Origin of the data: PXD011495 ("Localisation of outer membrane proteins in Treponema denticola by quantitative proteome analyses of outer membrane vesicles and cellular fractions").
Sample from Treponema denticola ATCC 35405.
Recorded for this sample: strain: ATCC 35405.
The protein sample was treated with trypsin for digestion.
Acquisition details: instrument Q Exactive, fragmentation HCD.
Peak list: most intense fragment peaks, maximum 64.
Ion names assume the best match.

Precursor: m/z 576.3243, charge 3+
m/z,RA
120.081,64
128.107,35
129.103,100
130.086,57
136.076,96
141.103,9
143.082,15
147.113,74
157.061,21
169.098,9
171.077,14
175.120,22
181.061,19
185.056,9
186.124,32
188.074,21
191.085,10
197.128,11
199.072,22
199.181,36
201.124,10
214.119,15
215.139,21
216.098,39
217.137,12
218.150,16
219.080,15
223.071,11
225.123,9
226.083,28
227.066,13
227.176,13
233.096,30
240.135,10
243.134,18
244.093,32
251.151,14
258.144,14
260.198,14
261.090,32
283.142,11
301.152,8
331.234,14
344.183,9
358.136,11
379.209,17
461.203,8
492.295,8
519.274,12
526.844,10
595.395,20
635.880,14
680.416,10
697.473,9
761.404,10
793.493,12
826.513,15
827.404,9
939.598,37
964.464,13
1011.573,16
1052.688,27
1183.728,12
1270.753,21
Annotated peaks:
* 147.113 = y1 +K
* 260.198 = y2 +I
* 331.234 = y3 +A
* 697.473 = y6 +RPL
* 826.513 = y7 +E
* 939.598 = y8 +L
* 1052.688 = y9 +I
* 526.844 = y9++
* 1183.728 = y10 +M
* 1270.753 = y11 +S
* 635.880 = y11++
* 244.093 = b2 +NE
* 358.136 = b3 +N
* 129.103 = y1-H2O
* 130.086 = y1-NH3
* 226.083 = b2-H2O
* 227.066 = b2-NH3
* 216.098 = a2
* 283.142 = int(NVS-H2O)
* 301.152 = int(NVS)
Shortlist:
  NENVSMILERPLAIK	99%
Modifications: none; Chemical formula: C75H131N21O23S; Theoretical neutral mass: 1725.9447 Da; Precursor mass error: +3.7 ppm; Intensity explained: 40%; Bonds covered: 11 of 14; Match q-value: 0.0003; Species: Treponema denticola; Observed mass: 1725.951 Da; Order not fixed by the main ion series: N1-E2, R10-L12